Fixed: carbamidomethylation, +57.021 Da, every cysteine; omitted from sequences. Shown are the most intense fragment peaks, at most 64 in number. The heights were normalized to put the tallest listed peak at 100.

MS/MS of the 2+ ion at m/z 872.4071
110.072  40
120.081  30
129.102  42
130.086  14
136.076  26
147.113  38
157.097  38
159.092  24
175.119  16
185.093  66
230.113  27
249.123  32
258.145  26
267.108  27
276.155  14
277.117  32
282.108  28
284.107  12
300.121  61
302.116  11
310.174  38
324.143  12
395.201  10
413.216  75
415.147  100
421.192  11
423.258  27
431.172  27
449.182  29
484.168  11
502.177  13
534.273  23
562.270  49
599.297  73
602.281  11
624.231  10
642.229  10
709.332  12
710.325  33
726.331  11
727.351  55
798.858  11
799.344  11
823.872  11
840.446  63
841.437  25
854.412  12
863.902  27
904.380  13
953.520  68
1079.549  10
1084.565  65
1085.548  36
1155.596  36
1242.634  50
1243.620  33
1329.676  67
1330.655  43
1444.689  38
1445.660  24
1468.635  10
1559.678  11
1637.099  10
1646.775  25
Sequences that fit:
* PSDN(+0.98)SSAMLLQWHEK - 99%
Theoretical neutral mass: 1742.7934 Da | Mass error: +3.6 ppm | From protein: Actin-related protein 2/3 complex subunit 5 (ARPC5, O15511) | Organism: Homo sapiens | Stretches of unproven order: none
Explained peaks:
415.15  b4
413.22  y3
599.30  y4
953.52  y7
1329.68  y11
185.09  b2
1084.57  y8
840.45  y6
300.12  b3
727.35  y5
1242.63  y10
129.10  y1-H2O
110.07  immonium H
1444.69  y12
147.11  y1
157.10  a2
1155.60  y9
710.33  y5-NH3
282.11  b3-H2O
863.90  precursor-NH3++
267.11  internal HE
258.15  y2-H2O
1646.78  y14
159.09  immonium W
534.27  y8-NH3++
130.09  y1-NH3
276.16  y2
502.18  b5
904.38  b9
709.33  y5-H2O
324.14  internal WH
484.17  b5-H2O
726.33  b13-NH3++
799.34  b14++
823.87  y14++
1468.64  b13
395.20  y3-H2O
642.23  b7-H2O

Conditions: Sample: Homo sapiens. Precursor fragmentation: HCD.